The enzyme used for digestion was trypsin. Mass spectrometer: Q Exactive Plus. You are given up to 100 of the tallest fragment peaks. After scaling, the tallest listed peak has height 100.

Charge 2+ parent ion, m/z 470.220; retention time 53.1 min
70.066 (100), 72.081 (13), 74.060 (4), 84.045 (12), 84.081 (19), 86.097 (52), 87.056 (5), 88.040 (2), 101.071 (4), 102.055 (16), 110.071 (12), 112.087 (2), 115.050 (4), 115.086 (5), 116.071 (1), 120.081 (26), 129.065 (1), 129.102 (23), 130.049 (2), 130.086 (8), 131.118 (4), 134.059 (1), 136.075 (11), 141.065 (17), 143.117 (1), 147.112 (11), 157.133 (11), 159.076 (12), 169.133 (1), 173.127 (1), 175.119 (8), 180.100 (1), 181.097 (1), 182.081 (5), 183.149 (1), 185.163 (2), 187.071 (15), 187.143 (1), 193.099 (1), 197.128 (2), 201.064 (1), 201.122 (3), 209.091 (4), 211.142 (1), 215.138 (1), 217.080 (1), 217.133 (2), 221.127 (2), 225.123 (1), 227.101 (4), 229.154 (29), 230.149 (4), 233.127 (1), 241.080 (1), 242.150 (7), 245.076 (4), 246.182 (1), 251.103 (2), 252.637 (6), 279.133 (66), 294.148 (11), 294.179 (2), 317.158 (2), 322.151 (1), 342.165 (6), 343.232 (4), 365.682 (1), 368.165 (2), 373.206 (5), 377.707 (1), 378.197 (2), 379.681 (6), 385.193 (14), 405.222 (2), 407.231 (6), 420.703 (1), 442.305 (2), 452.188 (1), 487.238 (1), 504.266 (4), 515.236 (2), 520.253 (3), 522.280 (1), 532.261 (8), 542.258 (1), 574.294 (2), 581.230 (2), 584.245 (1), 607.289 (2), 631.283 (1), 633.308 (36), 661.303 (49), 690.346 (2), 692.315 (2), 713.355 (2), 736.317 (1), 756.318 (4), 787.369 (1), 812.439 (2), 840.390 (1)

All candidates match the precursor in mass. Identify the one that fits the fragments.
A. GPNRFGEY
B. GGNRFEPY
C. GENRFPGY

B
Matched b and y fragment ions: 2 for A, 8 for B and 3 for C.

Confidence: 90%
Interpreted peaks: 70.066 [Imm-P] | 84.045 [Imm-E-H2O] | 87.056 [a2] | 102.055 [Imm-E] | 112.087 [Imm-R-NH3] | 115.050 [b2] | 120.081 [Imm-F] | 136.075 [Imm-Y] | 182.081 [y1] | 193.099 [b4++] | 279.133 [y2] | 322.151 [b6-H2O++] | 368.165 [b4-NH3] | 379.681 [b7++] | 385.193 [b4] | 504.266 [a5] | 515.236 [b5-NH3] | 532.261 [b5] | 633.308 [a6] | 661.303 [b6]